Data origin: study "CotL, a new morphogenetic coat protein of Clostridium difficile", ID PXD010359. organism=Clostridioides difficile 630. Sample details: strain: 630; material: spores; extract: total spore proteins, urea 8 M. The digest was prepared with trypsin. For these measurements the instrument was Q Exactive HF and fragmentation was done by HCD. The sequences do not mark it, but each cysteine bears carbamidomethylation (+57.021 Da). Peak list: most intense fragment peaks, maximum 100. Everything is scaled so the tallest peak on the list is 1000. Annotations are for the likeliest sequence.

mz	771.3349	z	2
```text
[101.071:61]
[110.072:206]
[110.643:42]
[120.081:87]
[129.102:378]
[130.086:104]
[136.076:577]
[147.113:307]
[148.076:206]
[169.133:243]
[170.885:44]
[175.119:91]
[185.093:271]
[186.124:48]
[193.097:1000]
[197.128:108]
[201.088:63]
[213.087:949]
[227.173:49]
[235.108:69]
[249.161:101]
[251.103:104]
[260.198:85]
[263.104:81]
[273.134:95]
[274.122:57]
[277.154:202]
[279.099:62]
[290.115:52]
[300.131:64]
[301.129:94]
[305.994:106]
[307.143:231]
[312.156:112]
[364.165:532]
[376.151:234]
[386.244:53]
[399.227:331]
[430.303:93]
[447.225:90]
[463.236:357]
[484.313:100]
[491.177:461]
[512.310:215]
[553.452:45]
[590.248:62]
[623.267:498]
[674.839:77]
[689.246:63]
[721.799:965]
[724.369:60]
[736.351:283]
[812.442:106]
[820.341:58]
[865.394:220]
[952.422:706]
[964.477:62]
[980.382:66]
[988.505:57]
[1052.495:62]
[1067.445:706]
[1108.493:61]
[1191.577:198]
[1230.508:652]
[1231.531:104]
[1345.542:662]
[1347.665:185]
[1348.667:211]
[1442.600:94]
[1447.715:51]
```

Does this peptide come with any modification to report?
None to report.

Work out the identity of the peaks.
y1 +K (147.113); y2 +C (307.143); y3 +G (364.165); y4 +V (463.236); y5 +C (623.267); y6 +L (736.351); y7 +E (865.394); y8 +S (952.422); y9 +D (1067.445); y10 +Y (1230.508); y11 +D (1345.542); y12 +P (1442.600); y12^2+ (721.799); b2 +VP (197.128); b3 +D (312.156); b5 +YD (590.248); y1-H2O (129.102); y1-NH3 (130.086); y2-NH3 (290.115); a2 (169.133); int. PD-CO (185.093); int. PD (213.087); int. DY-CO (251.103); int. LC (274.122); int. DY (279.099); int. PDY (376.151); int. PDYD (491.177); imm. Y (136.076)

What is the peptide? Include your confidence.
VPDYDSELCVGCK - very high

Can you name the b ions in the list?
b2, b3 and b5.

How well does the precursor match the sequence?
The calculated value is m/z 771.3342, and the resulting error is +1.0 ppm.

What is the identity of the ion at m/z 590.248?
The m/z 590.248 peak is b5, meaning the first 5 residues (VPDYD), charge 1+.